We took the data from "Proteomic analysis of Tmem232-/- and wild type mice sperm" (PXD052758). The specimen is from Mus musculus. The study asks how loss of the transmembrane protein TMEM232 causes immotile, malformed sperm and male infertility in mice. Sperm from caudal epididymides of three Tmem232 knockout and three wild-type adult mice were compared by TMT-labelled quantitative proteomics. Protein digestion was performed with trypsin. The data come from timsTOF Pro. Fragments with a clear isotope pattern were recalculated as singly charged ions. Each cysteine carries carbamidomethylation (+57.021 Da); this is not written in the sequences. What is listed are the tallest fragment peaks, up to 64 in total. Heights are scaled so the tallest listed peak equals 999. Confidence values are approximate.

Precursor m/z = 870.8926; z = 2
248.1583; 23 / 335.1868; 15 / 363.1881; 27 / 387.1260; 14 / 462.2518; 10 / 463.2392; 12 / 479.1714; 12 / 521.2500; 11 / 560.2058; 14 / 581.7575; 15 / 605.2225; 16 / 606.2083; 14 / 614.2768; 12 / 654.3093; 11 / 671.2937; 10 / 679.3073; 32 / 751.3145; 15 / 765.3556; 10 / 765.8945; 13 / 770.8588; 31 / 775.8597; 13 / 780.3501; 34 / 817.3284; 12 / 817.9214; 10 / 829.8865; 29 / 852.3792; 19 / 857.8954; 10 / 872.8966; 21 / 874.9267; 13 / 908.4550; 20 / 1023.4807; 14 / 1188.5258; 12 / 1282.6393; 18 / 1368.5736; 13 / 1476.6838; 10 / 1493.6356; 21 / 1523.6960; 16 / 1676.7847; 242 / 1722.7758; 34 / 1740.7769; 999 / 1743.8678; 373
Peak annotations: 248.16 y2 +TK; 363.19 y3 +D; 462.25 y4 +V; 679.31 y6 +GC; 780.35 y7 +T; 908.46 y8 +K; 1023.48 y9 +D; 770.86 y13(2+); 605.22 b5; 1493.64 b13; 1523.70 y13-NH3; 654.31 b6-CH4SO; 1740.78 precursor
Potential peptides:
  AEQM(ox)ELDKTGCVDTK - 90%
Modified residues: oxidation on M4
Formula: C69H117N19O29S2
Intensity explained: 56%
Cleavages seen: 9 of 14
Taxon: Mus musculus